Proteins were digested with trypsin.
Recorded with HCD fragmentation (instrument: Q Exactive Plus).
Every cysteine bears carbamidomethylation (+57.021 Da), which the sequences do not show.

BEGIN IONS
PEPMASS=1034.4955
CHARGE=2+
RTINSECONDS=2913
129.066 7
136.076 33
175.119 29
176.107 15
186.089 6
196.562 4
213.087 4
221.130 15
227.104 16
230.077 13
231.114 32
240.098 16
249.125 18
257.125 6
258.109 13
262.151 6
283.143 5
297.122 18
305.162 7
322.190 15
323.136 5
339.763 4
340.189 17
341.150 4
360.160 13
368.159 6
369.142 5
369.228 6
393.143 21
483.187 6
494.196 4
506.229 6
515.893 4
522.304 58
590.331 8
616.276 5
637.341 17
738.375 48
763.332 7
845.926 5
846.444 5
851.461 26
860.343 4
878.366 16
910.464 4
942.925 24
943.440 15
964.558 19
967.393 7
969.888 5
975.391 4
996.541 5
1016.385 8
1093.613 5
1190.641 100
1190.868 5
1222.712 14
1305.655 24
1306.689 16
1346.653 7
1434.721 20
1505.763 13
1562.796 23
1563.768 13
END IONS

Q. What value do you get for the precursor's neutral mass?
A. 2066.976 Da, from (m/z − 1.00728) × 2.

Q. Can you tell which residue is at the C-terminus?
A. The residue is arginine (R).

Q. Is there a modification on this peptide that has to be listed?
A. No, nothing to report.

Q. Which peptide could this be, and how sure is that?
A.
1) FTEQGAEDPELITDSIFR - firm

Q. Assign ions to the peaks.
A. 129.07 GA internal, 175.12 y1, 186.09 QG internal, 213.09 DP internal, 221.13 a2, 227.10 PE internal, 231.11 b2-H2O, 240.10 EQ-H2O internal, 249.13 b2, 257.13 QGA internal, 258.11 EQ internal, 305.16 y2-NH3, 322.19 y2, 340.19 PEL internal, 360.16 b3-H2O, 506.23 b4, 522.30 y4, 616.28 b6-H2O, 637.34 y5, 738.38 y6, 763.33 b7, 845.93 y15++, 851.46 y7, 860.34 b8-H2O, 878.37 b8, 964.56 y8, 975.39 b9, 1093.61 y9, 1190.64 y10, 1305.66 y11, 1434.72 y12, 1505.76 y13, 1562.80 y14

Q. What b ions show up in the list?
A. b2, b4, b7, b8 and b9.

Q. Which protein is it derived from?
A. Calcium-binding protein 2 (cbp2, P54653), residues 117 to 134.

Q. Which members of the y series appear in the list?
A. y1, y2, y4, y5, y6, y7, y8, y9, y10, y11, y12, y13, y14 and y15.